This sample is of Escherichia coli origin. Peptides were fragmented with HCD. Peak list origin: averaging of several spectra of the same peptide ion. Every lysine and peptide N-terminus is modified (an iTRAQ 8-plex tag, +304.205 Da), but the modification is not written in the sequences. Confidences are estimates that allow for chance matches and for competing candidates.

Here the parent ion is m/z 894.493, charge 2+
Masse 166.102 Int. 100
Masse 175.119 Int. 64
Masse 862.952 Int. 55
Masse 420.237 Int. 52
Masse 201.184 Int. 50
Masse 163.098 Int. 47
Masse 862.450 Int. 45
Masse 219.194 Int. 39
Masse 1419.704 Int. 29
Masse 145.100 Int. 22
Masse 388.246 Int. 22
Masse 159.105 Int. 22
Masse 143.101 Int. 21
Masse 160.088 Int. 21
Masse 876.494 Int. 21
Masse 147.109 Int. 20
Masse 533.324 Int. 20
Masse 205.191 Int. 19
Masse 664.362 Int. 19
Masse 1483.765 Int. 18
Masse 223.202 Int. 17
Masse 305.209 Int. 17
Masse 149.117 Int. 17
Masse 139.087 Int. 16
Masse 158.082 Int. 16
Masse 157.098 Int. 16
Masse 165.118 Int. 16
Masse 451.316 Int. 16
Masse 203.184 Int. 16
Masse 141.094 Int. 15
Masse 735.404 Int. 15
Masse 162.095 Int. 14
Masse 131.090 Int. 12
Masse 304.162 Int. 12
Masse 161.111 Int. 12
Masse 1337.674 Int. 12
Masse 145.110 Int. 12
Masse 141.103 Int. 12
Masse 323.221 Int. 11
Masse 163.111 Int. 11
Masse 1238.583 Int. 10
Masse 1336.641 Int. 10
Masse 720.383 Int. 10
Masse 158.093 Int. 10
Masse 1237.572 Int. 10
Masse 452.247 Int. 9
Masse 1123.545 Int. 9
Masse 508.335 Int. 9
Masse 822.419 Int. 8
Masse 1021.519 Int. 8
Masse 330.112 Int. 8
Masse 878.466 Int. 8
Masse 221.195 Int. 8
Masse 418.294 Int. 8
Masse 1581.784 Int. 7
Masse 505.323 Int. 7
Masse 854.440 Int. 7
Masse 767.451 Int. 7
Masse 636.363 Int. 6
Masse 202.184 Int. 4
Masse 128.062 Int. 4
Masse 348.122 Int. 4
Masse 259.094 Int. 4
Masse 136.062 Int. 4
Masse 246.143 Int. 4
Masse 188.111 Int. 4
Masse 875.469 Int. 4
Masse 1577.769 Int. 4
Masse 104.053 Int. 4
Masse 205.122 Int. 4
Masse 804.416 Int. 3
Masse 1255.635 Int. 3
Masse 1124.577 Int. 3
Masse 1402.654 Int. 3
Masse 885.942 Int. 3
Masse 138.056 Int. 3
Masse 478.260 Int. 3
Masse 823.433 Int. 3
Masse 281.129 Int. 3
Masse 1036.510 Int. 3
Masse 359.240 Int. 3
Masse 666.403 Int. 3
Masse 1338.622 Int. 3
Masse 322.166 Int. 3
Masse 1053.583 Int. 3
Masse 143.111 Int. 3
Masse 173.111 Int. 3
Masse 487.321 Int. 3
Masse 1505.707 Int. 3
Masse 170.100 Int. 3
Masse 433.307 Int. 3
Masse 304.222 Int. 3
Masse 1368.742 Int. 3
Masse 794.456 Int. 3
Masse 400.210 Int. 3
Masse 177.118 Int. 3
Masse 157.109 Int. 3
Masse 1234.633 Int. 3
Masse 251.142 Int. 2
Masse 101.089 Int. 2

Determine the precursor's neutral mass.
Subtract 1.00728 from the m/z and multiply the result by 2: 1786.971 Da.

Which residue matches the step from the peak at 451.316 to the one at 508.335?
Between the peaks lies a gap of 57.019, matching glycine (G), for which the residue mass is 57.021.

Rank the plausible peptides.
DLMASAQTGTGK
Posterior probability: 0.99
Alternative assignments: none close

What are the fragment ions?
Imm-M at 104.053, cleaved tag at 305.209, b1 at 420.237, y1-H2O at 433.307, y1 at 451.316, a2 at 505.323, y2 at 508.335, b2 at 533.324, a3 at 636.363, b3 at 664.362, y4 at 666.403, b4 at 735.404, y5 at 767.451, b5-H2O at 804.416, b5 at 822.419, b5 iso1 at 823.433, b6-H2O at 875.469, y6-NH3 at 878.466, b7 at 1021.519, y8 at 1053.583, y10 at 1255.635, b11 at 1337.674, y11 at 1368.742